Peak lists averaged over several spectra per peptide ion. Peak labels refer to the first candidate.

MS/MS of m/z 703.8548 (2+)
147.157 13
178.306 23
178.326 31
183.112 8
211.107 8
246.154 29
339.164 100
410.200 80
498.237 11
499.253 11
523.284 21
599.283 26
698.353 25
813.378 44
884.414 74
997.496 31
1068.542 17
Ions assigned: {"a2+": 183.112, "b2+": 211.107, "y2+": 246.154, "b3+": 339.164, "b4+": 410.200, "y4+": 498.237, "y9++": 499.253, "b5+": 523.284, "y5+": 599.283, "y6+": 698.353, "y7+": 813.378, "y8+": 884.414, "y9+": 997.496, "y10+": 1068.542}
Candidates, best first:
  E(-18.01)VQALADVTHDAR: 99%
PTMs: cyclisation to pyroglutamate on E1
Explained intensity: 88%
Bond coverage: 9 of 12
Protein's organism: Escherichia coli
Order not fixed by the main ion series: E1-V2, H10-D11, A12-R13

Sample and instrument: The sample is from Escherichia coli. The experiment used HCD for fragmentation.